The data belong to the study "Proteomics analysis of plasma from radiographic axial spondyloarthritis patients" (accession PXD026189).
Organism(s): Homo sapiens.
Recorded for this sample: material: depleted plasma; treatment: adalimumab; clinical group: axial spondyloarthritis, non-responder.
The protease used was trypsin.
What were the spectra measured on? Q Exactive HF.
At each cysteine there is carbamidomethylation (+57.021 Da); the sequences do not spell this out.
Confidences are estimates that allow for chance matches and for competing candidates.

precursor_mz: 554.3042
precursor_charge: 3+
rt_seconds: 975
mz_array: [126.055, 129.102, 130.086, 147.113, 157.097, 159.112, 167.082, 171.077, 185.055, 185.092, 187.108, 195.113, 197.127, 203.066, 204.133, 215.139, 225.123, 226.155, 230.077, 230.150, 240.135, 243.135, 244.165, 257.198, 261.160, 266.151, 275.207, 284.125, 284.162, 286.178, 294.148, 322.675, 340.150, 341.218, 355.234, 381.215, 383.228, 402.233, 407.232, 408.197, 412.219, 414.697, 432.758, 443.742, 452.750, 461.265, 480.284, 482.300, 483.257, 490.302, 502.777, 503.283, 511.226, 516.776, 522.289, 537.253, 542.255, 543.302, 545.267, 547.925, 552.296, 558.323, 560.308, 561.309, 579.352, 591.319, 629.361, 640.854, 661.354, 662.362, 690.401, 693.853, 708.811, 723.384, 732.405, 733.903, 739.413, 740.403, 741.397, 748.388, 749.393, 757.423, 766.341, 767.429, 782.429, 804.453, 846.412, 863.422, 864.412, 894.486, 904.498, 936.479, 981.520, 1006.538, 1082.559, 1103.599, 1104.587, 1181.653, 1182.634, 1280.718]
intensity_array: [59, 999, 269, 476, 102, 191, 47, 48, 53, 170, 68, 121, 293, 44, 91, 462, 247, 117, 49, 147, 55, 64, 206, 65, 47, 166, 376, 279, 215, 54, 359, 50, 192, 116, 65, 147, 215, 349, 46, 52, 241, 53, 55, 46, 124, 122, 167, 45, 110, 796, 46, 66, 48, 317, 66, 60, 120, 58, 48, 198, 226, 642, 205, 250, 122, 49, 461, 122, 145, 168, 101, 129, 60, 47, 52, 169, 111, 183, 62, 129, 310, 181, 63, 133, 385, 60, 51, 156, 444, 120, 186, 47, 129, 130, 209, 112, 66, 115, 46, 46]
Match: PPSVVVTSHQAPGEKK
Estimated confidence: very high, 99%
Runners-up: none close
Modifications: none
Explained intensity: 52%
Bonds covered: 13 of 15
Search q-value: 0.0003
Species: Homo sapiens
Cleavage: one end was not made by the enzyme
Residues whose order the peaks leave open: S3-V4, G13-E14
Marked peaks:
y1	147.11
y2	275.21
y4	461.27
y5	558.32
y6	629.36
y7	757.42
y8	894.49
y9	981.52
y10	1082.56
y11²⁺	591.32
y12	1280.72
y12²⁺	640.85
y14²⁺	733.90
y15²⁺	782.43
b2	195.11
b4	381.22
b5	480.28
b6	579.35
b8	767.43
b9	904.50
b9²⁺	452.75
b10²⁺	516.78
b11	1103.60
b11²⁺	552.30
b14²⁺	693.85
y1-H2O	129.10
y1-NH3	130.09
y2-H2O	257.20
y7-H2O	739.41
y7-NH3	740.40
b9-H2O²⁺	443.74
b12-H2O	1182.63
b15-NH3²⁺	749.39
internal PSV-H2O	266.15
internal PGE	284.13
internal PSV	284.16
internal SVV	286.18
internal PSVV	383.23
internal PGEK	412.22
internal PSVVV	482.30